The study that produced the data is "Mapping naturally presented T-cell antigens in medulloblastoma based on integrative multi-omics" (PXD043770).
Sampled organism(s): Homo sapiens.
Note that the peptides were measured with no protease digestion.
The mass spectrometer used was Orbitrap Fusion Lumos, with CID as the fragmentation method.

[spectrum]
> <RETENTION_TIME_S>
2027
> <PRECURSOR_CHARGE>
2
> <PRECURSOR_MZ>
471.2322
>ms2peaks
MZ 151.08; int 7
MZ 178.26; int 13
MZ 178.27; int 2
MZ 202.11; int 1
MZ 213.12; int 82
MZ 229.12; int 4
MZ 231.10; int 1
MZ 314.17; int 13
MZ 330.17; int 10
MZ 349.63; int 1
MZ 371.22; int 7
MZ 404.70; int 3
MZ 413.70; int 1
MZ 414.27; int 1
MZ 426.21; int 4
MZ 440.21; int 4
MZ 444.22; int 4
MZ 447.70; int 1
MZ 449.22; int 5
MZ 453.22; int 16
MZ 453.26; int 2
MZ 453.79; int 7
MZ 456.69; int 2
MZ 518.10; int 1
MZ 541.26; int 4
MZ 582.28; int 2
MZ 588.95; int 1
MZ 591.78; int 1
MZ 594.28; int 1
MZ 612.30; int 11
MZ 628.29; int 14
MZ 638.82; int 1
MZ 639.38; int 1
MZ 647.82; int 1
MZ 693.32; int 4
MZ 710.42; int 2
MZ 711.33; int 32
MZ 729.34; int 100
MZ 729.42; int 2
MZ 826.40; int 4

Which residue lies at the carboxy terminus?
Proline (P).

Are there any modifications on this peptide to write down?
Modifications to report: none.

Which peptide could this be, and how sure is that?
1. VETPNSTPP | 0.99

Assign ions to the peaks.
213.12,y2
314.17,y3
612.30,y6
229.12,b2
330.17,b3
541.26,b5
628.29,b6
729.34,b7
826.40,b8
594.28,y6-H2O
711.33,b7-H2O
231.10,int(ET)

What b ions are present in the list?
b2, b3, b5, b6, b7 and b8.

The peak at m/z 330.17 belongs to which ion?
It is b3 at m/z 330.17: the first 3 residues (VET), charge 1+.